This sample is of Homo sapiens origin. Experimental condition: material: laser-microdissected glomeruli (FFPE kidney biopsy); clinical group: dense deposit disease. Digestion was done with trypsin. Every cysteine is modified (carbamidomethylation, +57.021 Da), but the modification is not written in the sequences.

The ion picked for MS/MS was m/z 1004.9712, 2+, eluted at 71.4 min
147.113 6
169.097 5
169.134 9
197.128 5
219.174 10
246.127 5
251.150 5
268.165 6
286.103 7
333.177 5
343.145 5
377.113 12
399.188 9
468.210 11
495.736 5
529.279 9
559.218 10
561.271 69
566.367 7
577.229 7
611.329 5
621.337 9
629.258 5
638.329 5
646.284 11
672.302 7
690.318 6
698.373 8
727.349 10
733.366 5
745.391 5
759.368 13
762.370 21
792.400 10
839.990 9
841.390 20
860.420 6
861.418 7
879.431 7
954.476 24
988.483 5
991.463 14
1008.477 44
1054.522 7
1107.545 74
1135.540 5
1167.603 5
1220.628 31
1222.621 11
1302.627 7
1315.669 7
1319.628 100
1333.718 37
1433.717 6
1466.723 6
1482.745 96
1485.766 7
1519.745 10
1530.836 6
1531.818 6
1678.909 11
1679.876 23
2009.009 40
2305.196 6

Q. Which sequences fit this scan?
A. TDCLSLPSFENAIPMGEK
Conf.: confident

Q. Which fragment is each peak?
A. 147.11 y1, 333.18 y3, 377.11 b3, 559.22 b5-H2O, 561.27 y5, 577.23 b5, 646.28 internal PSFENA, 672.30 b6-H2O, 690.32 b6, 745.39 y7, 988.48 y9, 1135.54 y10, 1319.63 y12, 1519.75 y14

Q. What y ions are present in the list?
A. y1, y3, y5, y7, y9, y10, y12 and y14.

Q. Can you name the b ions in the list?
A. b3, b5 and b6.

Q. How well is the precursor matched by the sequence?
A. -0.2 ppm, based on a calculated m/z of 1004.9714.